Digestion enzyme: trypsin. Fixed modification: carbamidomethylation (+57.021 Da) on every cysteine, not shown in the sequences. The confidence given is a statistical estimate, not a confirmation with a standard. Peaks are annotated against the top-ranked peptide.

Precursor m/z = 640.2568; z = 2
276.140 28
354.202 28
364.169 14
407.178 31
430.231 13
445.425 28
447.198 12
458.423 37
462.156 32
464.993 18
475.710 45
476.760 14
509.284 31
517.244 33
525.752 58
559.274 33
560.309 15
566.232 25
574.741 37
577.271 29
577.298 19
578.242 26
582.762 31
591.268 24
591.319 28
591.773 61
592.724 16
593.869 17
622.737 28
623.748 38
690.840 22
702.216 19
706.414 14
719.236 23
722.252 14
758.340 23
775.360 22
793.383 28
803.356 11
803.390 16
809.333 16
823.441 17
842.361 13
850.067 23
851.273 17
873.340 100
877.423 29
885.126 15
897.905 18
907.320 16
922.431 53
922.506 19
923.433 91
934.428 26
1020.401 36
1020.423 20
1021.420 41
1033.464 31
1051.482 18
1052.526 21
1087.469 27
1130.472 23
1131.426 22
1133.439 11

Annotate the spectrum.
430.231 y(4)+
559.274 y(5)+
873.340 y(7)+
1020.401 y(8)+
574.741 y(9)++
407.178 b(3)+
907.320 b(7)+
775.360 y(7)-H3PO4+
922.431 y(8)-H3PO4+
1130.472 y(9)-H2O+
1131.426 y(9)-NH3+
525.752 y(9)-H3PO4++
566.232 y(9)-NH3++
809.333 b(7)-H3PO4+
591.268 prec-H3PO4++

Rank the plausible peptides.
1. MQFS(+79.97)FEGPEK (confidence 0.99)

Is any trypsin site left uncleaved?
No missed sites.

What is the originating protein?
IQ motif and SEC7 domain-containing protein 1 (IQSEC1, Q6DN90), residues 177 to 186.